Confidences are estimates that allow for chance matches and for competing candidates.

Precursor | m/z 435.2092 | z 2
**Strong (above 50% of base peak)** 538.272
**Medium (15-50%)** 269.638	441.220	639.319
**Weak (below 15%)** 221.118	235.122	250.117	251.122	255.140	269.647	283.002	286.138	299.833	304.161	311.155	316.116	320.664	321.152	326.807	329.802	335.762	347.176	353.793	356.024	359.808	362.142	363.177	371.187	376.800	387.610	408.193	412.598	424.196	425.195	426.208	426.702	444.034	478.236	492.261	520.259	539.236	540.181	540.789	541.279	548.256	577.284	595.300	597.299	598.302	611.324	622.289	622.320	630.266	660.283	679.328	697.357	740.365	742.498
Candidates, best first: {"ETTPHER": "secure, 99%"}
Precursor mass error: -0.1 ppm
Intensity explained: 54%
Cleavages seen: 5 of 6
From protein: OsmC-related redox protein (CCNA_03093, A0A0H3CDX4)
Residues: 89-95
Taxon: Caulobacter vibrioides
Neutral mass: 868.404 Da
Peak labels: 269.638 [y4²⁺], 304.161 [y2], 311.155 [y5-H2O²⁺], 424.196 [y3-NH3], 426.208 [precursor-H2O²⁺], 441.220 [y3], 520.259 [y4-H2O], 538.272 [y4], 622.289 [y5-NH3], 639.319 [y5], 740.365 [y6]

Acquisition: Sampled organism(s): Caulobacter vibrioides NA1000. Conditions of this sample: strain: NA1000; medium: PYE. The proteins were cleaved with trypsin. The peptides were measured on timsTOF Pro.